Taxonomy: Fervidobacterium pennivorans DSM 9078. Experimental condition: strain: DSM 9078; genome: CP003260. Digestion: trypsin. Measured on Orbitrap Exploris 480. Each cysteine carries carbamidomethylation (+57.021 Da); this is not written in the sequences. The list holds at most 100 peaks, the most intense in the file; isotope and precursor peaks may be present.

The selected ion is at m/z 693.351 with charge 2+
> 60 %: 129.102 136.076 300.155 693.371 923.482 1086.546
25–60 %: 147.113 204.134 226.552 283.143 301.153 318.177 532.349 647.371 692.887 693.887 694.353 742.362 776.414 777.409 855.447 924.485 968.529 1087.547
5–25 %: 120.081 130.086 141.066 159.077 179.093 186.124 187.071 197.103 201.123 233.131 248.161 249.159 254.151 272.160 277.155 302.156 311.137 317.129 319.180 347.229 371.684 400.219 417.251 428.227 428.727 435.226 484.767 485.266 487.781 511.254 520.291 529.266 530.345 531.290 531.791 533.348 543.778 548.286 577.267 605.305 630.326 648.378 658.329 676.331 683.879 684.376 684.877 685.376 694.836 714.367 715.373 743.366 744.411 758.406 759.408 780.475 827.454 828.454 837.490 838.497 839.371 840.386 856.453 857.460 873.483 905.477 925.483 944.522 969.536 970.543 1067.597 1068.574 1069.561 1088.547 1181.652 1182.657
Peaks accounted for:
y8	923.48
y1-H2O	129.10
b3	300.16
imm(Y)	136.08
y9	1086.55
y8 M+1	924.49
y7	776.41
y9 M+1	1087.55
y6	647.37
y1	147.11
int(DGK)	301.15
y5	532.35
b2	187.07
y1-NH3	130.09
y2	248.16
imm(F)	120.08
y7-H2O	758.41
int(DGKV)	400.22
y6 M+1	648.38
a3	272.16
y8 M+2	925.48
y9 M+2	1088.55
y3	347.23
y9 2+	543.78
y8-H2O	905.48
y5 M+1	533.35
y7-H2O M+1	759.41
a2	159.08
int(DGK) M+1	302.16
Candidate: ADIYFEDGKVTK - high
Mods: none
Chemical formula: C63H96N14O21
Matched intensity: 45%
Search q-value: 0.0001
Source protein: 5'-nucleotidase/2',3'-cyclic phosphodiesterase-like hydrolase (Ferpe_0915, H9UBY3)
Position in protein: 259-270
Taxon: Fervidobacterium pennivorans
Measured neutral mass: 1384.687 Da
Stretches of unproven order: A1-D2, G8-K9